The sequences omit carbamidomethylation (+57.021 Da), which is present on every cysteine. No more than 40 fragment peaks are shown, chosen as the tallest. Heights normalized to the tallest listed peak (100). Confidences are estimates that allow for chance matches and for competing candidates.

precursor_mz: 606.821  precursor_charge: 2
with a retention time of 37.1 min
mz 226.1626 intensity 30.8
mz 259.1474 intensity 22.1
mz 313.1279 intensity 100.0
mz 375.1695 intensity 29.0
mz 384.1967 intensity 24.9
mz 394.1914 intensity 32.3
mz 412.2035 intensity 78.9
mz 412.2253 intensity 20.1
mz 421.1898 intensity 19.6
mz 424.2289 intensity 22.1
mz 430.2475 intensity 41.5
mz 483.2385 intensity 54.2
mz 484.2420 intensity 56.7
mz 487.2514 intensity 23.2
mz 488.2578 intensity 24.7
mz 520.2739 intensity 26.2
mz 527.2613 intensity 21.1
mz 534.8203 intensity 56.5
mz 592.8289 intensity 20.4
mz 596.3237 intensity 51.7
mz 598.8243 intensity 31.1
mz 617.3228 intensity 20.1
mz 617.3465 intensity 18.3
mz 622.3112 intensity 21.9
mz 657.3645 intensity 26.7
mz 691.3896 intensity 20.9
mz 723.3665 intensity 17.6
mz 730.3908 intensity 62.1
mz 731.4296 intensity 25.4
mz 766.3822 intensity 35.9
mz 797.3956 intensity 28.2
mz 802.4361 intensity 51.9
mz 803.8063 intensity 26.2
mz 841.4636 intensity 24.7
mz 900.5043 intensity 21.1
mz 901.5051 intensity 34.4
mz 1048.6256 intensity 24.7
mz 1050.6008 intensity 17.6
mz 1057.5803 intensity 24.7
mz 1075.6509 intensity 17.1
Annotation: no assignments
Leading candidate: unidentified

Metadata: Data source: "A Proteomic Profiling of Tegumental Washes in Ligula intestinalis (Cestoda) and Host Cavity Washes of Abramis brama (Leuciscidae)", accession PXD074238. Digestion of the proteins employed trypsin. The measurements were made on timsTOF Pro.